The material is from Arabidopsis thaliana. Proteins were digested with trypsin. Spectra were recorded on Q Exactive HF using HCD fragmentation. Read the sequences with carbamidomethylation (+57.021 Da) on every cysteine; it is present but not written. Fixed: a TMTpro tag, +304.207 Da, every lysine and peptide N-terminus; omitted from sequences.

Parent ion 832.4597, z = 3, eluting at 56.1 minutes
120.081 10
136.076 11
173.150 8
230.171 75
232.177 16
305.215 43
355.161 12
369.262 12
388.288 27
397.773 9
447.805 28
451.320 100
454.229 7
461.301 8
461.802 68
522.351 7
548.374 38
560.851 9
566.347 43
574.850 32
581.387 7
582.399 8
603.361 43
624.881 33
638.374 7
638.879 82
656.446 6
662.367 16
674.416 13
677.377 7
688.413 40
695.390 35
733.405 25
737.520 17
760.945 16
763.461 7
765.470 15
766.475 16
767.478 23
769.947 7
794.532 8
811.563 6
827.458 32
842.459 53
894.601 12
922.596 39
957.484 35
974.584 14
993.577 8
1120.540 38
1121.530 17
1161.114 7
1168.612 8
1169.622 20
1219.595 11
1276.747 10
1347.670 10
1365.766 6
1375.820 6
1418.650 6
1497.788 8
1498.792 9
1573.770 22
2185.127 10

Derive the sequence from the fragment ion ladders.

The neutral mass of the precursor (m/z 832.4597, 3+) is 2494.357 Da.

y series from the C-terminal end, starting value H2O + H+ (19.018):
y1 451.320: +432.302 = K(+304.21)
y2 566.347: +115.027 = D
y3 695.390: +129.043 = E
y4 842.459: +147.069 = F
y5 957.484: +115.025 = D
y6 1120.540: +163.056 = Y
y? 1347.670: +227.130 = a gap consistent with A + R, or L/I + N, or Q + V
y? 1573.770: +226.100 = a gap consistent with E + P
Going from the last y ion to the whole peptide (MH+): 921.59 = unidentified residues

Take a proton (1.007) as the start and read the b series from the N-terminus:
b1 737.520: +736.513 = K(+304.21) with the terminal +304.21
b2 794.532: +57.012 = G
b3 922.596: +128.064 = Q
b? 1276.747: +354.151 = unidentified residues
b? 1375.820: +99.073 = V

The complement of y 1347.670 lies 128.05 from b 1276.747: a gap consistent with Q, or A + G

These steps get as far as KGQ[226.100][128.05]VYDFEDK, leaving the gaps open.

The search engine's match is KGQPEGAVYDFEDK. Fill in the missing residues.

Gap 226.100 -> PE (226.095)
Gap 128.05 -> GA (128.059)
The peptide's calculated mass is 2494.353 Da.

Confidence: almost certain
Explained peaks: 451.320 y1+ | 638.879 b7++ | 461.802 b3++ | 842.459 y4+ | 603.361 b6++ | 566.347 y2+ | 305.215 whole tag | 688.413 b8++ | 922.596 b3+ | 1120.540 y6+ | 957.484 y5+ | 695.390 y3+ | 574.850 b5++ | 827.458 b10++ | 1573.770 y11+ | 737.520 b1+ | 760.945 b9-H2O++ | 894.601 a3+ | 355.161 QPE internal | 369.262 b1++ | 136.076 imm(Y) | 1347.670 y9+ | 1276.747 b7+ | 120.081 imm(F) | 397.773 b2++ | 794.532 b2+ | 454.229 PEGAV internal | 769.947 b9++ | 677.377 y3-H2O+ | 1375.820 b8+